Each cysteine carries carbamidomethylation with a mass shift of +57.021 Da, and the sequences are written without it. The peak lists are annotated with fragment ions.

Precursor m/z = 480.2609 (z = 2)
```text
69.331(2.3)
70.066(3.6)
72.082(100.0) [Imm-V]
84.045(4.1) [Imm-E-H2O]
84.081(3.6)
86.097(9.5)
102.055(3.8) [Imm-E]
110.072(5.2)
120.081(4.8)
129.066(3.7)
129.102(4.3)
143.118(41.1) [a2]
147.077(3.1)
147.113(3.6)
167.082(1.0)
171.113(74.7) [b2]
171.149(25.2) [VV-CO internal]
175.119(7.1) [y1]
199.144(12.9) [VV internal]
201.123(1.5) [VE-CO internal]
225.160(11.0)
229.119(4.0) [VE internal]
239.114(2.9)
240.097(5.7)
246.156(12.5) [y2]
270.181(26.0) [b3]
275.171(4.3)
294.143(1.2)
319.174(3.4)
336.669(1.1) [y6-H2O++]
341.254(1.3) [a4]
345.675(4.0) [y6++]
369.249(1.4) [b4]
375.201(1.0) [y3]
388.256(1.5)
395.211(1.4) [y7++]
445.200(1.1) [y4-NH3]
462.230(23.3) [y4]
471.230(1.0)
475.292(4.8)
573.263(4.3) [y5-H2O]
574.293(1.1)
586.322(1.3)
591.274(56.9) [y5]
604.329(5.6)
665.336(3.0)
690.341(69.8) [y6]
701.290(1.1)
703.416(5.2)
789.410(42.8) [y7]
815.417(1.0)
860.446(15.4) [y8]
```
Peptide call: VAVVESEAR (prob. 0.99)
Modifications: none
Elemental formula: C40H70N12O15
Theoretical neutral mass: 958.5084 Da
Matched intensity: 84%
Observed mass: 958.507 Da
Residues the ladder does not order: none

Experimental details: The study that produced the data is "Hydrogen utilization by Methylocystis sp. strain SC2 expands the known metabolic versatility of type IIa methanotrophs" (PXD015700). This sample is of Methylocystis hydrogenophila origin. The sample: strain: SC2; material: cells. Protein digestion was performed with trypsin. Measured on Q Exactive.